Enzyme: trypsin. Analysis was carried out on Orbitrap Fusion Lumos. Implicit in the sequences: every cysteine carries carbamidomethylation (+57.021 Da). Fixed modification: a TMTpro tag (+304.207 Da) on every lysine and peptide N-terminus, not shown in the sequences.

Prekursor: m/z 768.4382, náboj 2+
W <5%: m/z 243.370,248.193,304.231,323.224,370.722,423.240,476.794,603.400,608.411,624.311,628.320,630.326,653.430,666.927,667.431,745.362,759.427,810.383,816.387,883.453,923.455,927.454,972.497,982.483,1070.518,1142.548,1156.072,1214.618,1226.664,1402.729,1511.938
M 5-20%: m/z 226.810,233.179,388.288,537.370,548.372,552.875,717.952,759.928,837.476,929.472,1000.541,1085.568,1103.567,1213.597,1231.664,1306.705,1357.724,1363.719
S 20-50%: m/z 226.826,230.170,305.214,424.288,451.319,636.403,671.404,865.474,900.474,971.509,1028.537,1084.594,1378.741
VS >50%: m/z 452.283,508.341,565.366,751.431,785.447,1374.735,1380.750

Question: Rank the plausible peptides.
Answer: FLADNYGK (99%)

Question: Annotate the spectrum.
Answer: 305.21: cleaved tag; 424.29: a1; 451.32: y1; 452.28: b1; 508.34: y2; 537.37: a2; 565.37: b2; 608.41: a3; 636.40: b3; 671.40: y3; 751.43: b4; 759.43: precursor-H2O++; 759.93: precursor-NH3++; 785.45: y4; 837.48: a5; 865.47: b5; 883.45: y5-NH3; 900.47: y5; 971.51: y6; 1000.54: a6; 1028.54: b6; 1084.59: y7; 1085.57: b7

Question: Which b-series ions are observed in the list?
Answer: b1, b2, b3, b4, b5, b6 and b7.

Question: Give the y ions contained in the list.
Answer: y1, y2, y3, y4, y5, y6 and y7.

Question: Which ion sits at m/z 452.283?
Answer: The peak at m/z 452.283 is b1: the first residue (F), charge 1+.